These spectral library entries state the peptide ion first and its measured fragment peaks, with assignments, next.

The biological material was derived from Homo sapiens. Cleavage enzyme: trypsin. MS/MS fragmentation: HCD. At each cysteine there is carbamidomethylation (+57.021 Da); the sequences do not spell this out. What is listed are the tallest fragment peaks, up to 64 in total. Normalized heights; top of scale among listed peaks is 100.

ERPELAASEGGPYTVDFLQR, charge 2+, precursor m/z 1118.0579
110.071 4
112.086 2 imm. R-NH3
120.081 4 imm. F
129.102 6
138.055 4
175.119 24 y(1)
204.086 4
227.103 4 internal-PE
268.140 3 b(2)-H2O
269.124 19 b(2)-NH3
270.147 4
276.102 3
286.151 25 b(2)
303.178 3 y(2)
340.187 3 internal-PEL
399.234 3 y(3)-NH3
512.246 10 b(4)
546.303 3 y(4)-NH3
563.329 88 y(4)
625.326 3 b(5)
661.330 3 y(5)-NH3
678.356 6 y(5)
679.346 4 b(6)-NH3
696.372 3 b(6)
767.406 3 b(7)
820.870 3
837.400 3 b(8)-NH3
854.435 2 b(8)
866.429 2
927.115 3
932.132 3
932.470 4
955.485 2 a(9)
975.476 3 y(18)^2+
983.478 17 b(9)
1013.475 3
1045.020 3 y(19)-NH3^2+
1053.535 27 y(19)^2+
1088.023 3
1096.037 6
1097.523 9 b(11)
1100.048 3
1100.529 4
1108.563 3
1109.048 100 parent-H2O^2+
1111.029 4
1138.589 3 y(9)
1195.604 3 y(10)
1252.630 18 y(11)
1381.663 3 y(12)
1468.704 5 y(13)
1539.733 5 y(14)
1557.753 4 b(15)
1610.781 4 y(15)
1654.765 4 b(16)-H2O
1672.779 40 b(16)
1694.846 5
1723.870 4 y(16)
1932.953 3 b(18)
1949.976 9 y(18)
1950.955 10
1951.935 4
2061.006 4 b(19)
2061.974 4
Assignment confidence: 99%

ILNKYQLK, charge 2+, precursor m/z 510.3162
101.071 14 imm. Q
102.055 14
110.071 20
112.087 6
120.080 10
127.086 9
129.065 7
129.102 100 y(1)-H2O
130.086 29 y(1)-NH3
136.076 14 imm. Y
141.102 9
147.058 10
147.112 39 y(1)
155.081 11
173.128 29
175.119 22
183.113 13
183.148 10
187.143 7
199.180 95 a(2)
201.123 14
204.133 10
209.092 7
211.107 10
212.102 12
215.137 8
218.150 13
226.118 17
227.175 24 b(2)
228.134 19 internal-LN
240.133 10
243.145 15 internal-NK
260.195 10 y(2)
292.128 12 internal-YQ
341.187 8
370.244 9 y(3)-H2O
371.228 9 y(3)-NH3
388.253 11 y(3)
388.718 7 y(6)-NH3^2+
389.250 7
397.230 21 y(6)^2+
405.211 8 internal-YQL
406.206 8 internal-NKY
416.259 10
453.773 29 y(7)^2+
490.296 4
526.772 7
533.300 8
551.317 31 y(4)
587.325 7
604.338 8
612.320 11
647.348 13
679.414 23 y(5)
680.304 11
691.331 7
721.367 10
760.427 7 b(6)
776.422 8 y(6)-NH3
792.410 19
793.455 66 y(6)
804.420 7
808.398 9
906.526 21 y(7)
Assignment confidence: 99%

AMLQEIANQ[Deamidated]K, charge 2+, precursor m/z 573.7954
110.071 4
120.081 12
127.087 62
129.102 23 y(1)-H2O
131.118 17
136.076 15
143.118 3
147.113 13 y(1)
175.090 93 a(2)
175.118 4
199.180 12
201.123 3
203.066 6
203.085 80 b(2)
217.137 16
225.123 6
227.176 4
235.107 6
242.150 43 internal-LQ
244.093 4 internal-NQ[Deamidated]
258.109 9 internal-QE
258.145 5 y(2)-H2O
271.146 4
276.155 10 y(2)
315.128 3 internal-ANQ[Deamidated]
316.168 9 b(3)
320.125 4
326.171 3
333.194 5
354.166 4
355.163 3
371.192 18 internal-LQE
373.175 11 y(3)-NH3
390.199 24 y(3)
407.209 22 y(7)-H2O^2+
416.217 4 y(7)^2+
425.205 3
442.230 4 internal-QEIA
444.216 4
461.235 53 y(4)
472.756 12 y(8)^2+
536.806 11
538.282 3
554.815 6
571.322 4
581.968 3
587.307 5
614.997 4
685.352 16 y(6)-H2O
690.357 3
698.330 4
703.361 100 y(6)
715.370 3
781.386 3
796.375 4
805.389 3
813.412 13 y(7)-H2O
814.397 51 y(7)-NH3
831.421 67 y(7)
861.678 3
885.463 11
918.472 10
944.503 73 y(8)
1122.336 3
Assignment confidence: 99%